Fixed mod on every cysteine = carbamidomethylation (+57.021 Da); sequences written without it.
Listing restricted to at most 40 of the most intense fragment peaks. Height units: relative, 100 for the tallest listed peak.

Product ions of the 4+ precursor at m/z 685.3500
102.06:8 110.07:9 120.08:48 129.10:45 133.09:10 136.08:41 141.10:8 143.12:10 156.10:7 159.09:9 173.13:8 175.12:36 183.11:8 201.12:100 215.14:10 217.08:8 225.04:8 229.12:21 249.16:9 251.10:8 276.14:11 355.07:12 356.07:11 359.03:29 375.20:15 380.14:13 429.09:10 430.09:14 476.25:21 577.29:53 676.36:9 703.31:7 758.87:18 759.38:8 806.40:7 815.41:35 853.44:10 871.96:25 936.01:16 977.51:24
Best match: DLTDYLM[+15.9949]KILTERGYSFVTTAER [high]
Elemental formula: C121H192N30O40S | Calculated monoisotopic mass: 2737.3633 Da | Precursor mass error: +2.8 ppm | Share of listed intensity explained: 66% | Cleavages seen: 10 of 22 | Precursor neutral mass: 2737.371 Da
Interpreted peaks:
102.06 8 imm. E
110.07 9 ?
120.08 48 imm. F
129.10 45 ?
133.09 10 ?
136.08 41 imm. Y
141.10 8 ?
143.12 10 ?
156.10 7 ?
159.09 9 ?
173.13 8 ?
175.12 36 y1
183.11 8 ?
201.12 100 a2
215.14 10 internal LT
217.08 8 internal TD
225.04 8 ?
229.12 21 b2
249.16 9 ?
251.10 8 internal YS
276.14 11 internal M[+15.9949]K
355.07 12 ?
356.07 11 ?
359.03 29 ?
375.20 15 y3
380.14 13 internal TDY
429.09 10 ?
430.09 14 ?
476.25 21 y4
577.29 53 y5
676.36 9 y6
703.31 7 ?
758.87 18 y13++
759.38 8 ?
806.40 7 y7-NH3
815.41 35 y14++
853.44 10 ?
871.96 25 y15++
936.01 16 y16++
977.51 24 ?

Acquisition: The analysed material came from Homo sapiens. Experimental condition: material: primary fibroblasts; treatment: untreated control; extract: nuclear protein fraction; method: LC-MS/MS Q Exactive, data-dependent, label-free. Proteins were cut into peptides with trypsin. Method used for fragmentation: HCD.